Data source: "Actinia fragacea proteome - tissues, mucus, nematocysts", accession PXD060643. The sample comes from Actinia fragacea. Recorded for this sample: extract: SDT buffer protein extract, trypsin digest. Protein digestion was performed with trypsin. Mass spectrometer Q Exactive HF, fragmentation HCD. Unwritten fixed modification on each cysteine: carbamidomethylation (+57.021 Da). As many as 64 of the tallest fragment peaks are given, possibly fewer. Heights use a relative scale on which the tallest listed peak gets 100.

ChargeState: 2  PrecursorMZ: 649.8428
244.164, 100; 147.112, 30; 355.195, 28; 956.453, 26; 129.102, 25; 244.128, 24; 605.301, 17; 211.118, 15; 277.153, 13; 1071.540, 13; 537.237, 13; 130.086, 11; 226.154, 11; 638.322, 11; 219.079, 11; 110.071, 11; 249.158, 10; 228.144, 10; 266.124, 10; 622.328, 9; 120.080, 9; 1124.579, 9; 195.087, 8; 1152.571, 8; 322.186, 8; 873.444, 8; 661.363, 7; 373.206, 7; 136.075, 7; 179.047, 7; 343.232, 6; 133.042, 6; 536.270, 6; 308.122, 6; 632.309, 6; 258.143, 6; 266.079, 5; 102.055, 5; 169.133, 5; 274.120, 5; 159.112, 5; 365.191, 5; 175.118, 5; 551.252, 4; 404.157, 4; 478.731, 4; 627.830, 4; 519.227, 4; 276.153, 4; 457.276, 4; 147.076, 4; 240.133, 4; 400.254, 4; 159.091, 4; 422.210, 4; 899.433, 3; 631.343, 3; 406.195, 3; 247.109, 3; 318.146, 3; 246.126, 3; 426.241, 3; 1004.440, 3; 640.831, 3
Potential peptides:
1. ARPTPDGFGGPVK (99%)
Calculated monoisotopic mass: 1297.6779 Da
Mass error: -5.3 ppm
Intensity explained: 35%
Bond coverage: 7 of 12
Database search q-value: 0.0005
Precursor neutral mass: 1297.671 Da
Fragment assignments:
mz,ion
120.080,immonium F
129.102,y1-H2O
130.086,y1-NH3
147.112,y1
211.118,b2-NH3
228.144,b2
343.232,y3
400.254,y4
426.241,b4
457.276,y5
478.731,b10(2+)
536.270,y11(2+)
638.322,b6
640.831,p-H2O(2+)
661.363,y7
873.444,y9
899.433,b9
956.453,b10
1071.540,y11
1124.579,a12
1152.571,b12